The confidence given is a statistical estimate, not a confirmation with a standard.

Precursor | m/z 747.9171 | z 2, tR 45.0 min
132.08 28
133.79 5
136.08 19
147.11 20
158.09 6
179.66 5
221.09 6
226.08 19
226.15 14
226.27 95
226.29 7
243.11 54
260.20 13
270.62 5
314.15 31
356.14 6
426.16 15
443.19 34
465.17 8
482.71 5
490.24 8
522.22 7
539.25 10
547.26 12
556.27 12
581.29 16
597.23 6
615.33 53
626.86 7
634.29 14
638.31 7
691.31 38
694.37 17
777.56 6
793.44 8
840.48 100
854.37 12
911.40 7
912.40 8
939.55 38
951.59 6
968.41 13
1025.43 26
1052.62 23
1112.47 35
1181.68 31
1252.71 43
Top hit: NQAEIVPKPEEIK (90%)
PTMs: none; Chemical formula: C66H111N17O22; Intensity explained: 59%; Backbone bonds with an ion: 8 of 12; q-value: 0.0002; Species: Chlamydomonas reinhardtii; Precursor neutral mass: 1493.820 Da; Residues whose order the peaks leave open: N1-Q2, P7-K8, P9-E11
What each peak is:
- y_1+, 147.11
- b_2-NH3+, 226.08
- int. PK, 226.15
- b_2+, 243.11
- y_2+, 260.20
- b_3+, 314.15
- int. PEE, 356.14
- b_4-NH3+, 426.16
- b_4+, 443.19
- b_5-NH3+, 539.25
- b_5+, 556.27
- int. PKPEE, 581.29
- y_5+, 615.33
- y_11++, 626.86
- b_6-NH3+, 638.31
- int. PKPEEI, 694.37
- y_7+, 840.48
- y_8+, 939.55
- y_9+, 1052.62
- y_10+, 1181.68
- y_11+, 1252.71

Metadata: Species listed for the study: Synechocystis sp. PCC 6803 and Chlamydomonas reinhardtii. The sample: extract: co-immunoprecipitation eluate, in-gel trypsin digest. The sample was digested using trypsin. Tandem mass spectra were obtained by HCD.